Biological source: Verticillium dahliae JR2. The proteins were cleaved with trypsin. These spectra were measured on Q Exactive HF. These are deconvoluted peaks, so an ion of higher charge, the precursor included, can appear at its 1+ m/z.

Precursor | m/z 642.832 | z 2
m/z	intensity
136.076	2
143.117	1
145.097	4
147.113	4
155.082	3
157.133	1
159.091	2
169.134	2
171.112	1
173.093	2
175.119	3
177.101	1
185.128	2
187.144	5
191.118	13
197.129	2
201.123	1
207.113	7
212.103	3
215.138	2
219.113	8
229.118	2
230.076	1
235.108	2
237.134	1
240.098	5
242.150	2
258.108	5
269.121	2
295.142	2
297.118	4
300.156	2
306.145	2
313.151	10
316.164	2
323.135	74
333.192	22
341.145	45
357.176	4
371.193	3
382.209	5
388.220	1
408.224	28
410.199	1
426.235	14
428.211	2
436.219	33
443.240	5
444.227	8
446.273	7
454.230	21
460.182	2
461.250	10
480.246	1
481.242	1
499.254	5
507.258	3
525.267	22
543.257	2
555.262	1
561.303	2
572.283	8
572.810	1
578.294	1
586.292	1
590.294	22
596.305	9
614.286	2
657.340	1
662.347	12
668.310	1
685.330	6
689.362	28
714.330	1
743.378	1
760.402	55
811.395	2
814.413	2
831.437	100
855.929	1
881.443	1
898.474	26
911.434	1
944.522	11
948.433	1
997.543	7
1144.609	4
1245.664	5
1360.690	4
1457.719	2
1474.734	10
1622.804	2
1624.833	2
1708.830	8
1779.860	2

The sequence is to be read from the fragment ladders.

Precursor: m/z 642.832; charge: 2+; neutral mass: 1283.649 Da.

y series, C-terminal residue first, counted from water plus a proton (19.018):
y1 147.113: +128.095 = K
y2 333.192: +186.079 = W
y3 461.250: +128.058 = Q
y4 590.294: +129.044 = E
y5 689.362: +99.068 = V
y6 760.402: +71.040 = A
y7 831.437: +71.035 = A
y8 944.522: +113.085 = L/I
Delta (MH+ - last y): 340.13 = unidentified residues

The b series goes from the N-terminus, and its starting value is a proton (1.007):
b ion 240.098: +239.091 = unidentified residues
b ion 341.145: +101.047 = T
b ion 454.230: +113.085 = L/I
b ion 525.267: +71.037 = A
b ion 596.305: +71.038 = A

Combined: [gap 239.091]TLAAVEQWK. These steps give only the mass of each gap. Mass does not tell L from I, so L stands for either.

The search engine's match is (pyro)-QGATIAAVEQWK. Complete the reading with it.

239.091 = (pyro)-QGA (calculated 239.091)
The whole peptide comes to 1283.651 Da, against 1283.649 measured.

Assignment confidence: 99%
Fragment matches: 147.113 -> y1 | 333.192 -> y2 | 461.250 -> y3 | 590.294 -> y4 | 689.362 -> y5 | 760.402 -> y6 | 831.437 -> y7 | 944.522 -> y8 | 240.098 -> b3 | 341.145 -> b4 | 454.230 -> b5 | 525.267 -> b6 | 596.305 -> b7 | 316.164 -> y2-17 | 443.240 -> y3-18 | 444.227 -> y3-17 | 572.283 -> y4-18 | 743.378 -> y6-17 | 814.413 -> y7-17 | 323.135 -> b4-18 | 436.219 -> b5-18 | 507.258 -> b6-18 | 578.294 -> b7-18 | 212.103 -> a3 | 313.151 -> a4 | 426.235 -> a5 | 143.117 -> int AV-28 | 145.097 -> int AT-28 | 155.082 -> int AT-18 | 157.133 -> int IA-28 | 171.112 -> int AV | 173.093 -> int AT | 185.128 -> int IA | 187.144 -> int TI-28 | 197.129 -> int TI-18 | 201.123 -> int VE-28 | 215.138 -> int TI | 229.118 -> int VE | 242.150 -> int AAV | 258.108 -> int EQ | 300.156 -> int AVE | 357.176 -> int VEQ | 371.193 -> int AAVE | 428.211 -> int AVEQ | 543.257 -> int VEQW | 159.091 -> W immonium